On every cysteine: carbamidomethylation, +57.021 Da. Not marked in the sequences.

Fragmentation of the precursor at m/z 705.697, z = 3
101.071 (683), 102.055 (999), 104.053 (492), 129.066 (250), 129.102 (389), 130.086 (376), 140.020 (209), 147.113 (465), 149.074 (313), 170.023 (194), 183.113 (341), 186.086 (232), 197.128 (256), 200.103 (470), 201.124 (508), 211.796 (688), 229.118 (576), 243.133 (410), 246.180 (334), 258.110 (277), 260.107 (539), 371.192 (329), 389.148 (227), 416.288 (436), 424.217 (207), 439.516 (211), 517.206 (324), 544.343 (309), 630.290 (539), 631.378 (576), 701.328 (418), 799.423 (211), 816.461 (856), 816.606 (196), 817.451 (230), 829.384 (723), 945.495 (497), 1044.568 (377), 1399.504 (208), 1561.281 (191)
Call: MQEQLAQIEVEGQSGAGLVK
Certainty: 0.99
PTMs: none
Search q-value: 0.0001
Observed mass: 2114.069 Da
Order taken from the database: M1-Q2, I8-E9, G12-Q13, G15-A16, G17-L18
Peak assignments:
* 147.113 = y1
* 246.180 = y2
* 416.288 = y4
* 544.343 = y6
* 631.378 = y7
* 816.461 = y9
* 945.495 = y10
* 1044.568 = y11
* 260.107 = b2
* 389.148 = b3
* 517.206 = b4
* 630.290 = b5
* 701.328 = b6
* 829.384 = b7
* 129.102 = y1-H2O
* 130.086 = y1-NH3
* 799.423 = y9-NH3
* 129.066 = internal-GA
* 186.086 = internal-GQ
* 200.103 = internal-AQ
* 201.124 = internal-EV-CO
* 229.118 = internal-EV
* 243.133 = internal-IE
* 258.110 = internal-QE
* 371.192 = internal-EQL
* 101.071 = immonium Q
* 102.055 = immonium E
* 104.053 = immonium M

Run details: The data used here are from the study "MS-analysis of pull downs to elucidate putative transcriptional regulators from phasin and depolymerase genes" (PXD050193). The material is from Cupriavidus necator H16. Promoter pull-down assays with crude protein extracts of a Ralstonia eutropha (Cupriavidus necator) H16-derived PHA copolymer-producing strain were used to find putative transcriptional regulators of the phasin gene phaP1 and the depolymerase genes phaZ3 and phaZ5. Extracts came from the growth phase (24 h, basal PHA) and the PHA-accumulation phase (72 h) on canola oil. Conditions of this sample: strain: Re2058/pCB113 (derived from H16); material: promoter pull-down eluate from crude protein extract; medium: mineral salts medium with canola oil and urea; treatment: promoter DNA pull-down. Digestion protease: trypsin. Spectrometer: Q Exactive HF. Charge deconvolution was applied to those fragments whose charge was readable.